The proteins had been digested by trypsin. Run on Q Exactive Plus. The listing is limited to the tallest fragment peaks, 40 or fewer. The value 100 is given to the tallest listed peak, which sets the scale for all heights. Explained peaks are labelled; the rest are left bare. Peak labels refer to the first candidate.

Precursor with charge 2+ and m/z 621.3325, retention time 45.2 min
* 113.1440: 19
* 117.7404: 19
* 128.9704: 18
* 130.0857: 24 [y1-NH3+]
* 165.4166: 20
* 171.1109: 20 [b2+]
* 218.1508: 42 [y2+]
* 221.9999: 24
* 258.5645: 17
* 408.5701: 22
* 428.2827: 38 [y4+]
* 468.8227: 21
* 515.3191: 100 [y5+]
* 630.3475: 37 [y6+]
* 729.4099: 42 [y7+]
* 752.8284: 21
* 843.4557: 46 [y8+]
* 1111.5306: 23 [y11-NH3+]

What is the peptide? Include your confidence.
LGNNNVDSPLAK [99%]

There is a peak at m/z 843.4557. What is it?
m/z 843.4557 is assigned as y8+, that is, the last 8 residues (NVDSPLAK), charge 1+.

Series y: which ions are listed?
y2, y4, y5, y6, y7 and y8.

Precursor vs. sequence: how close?
With a calculated m/z of 621.3279, the error comes to +7.5 ppm.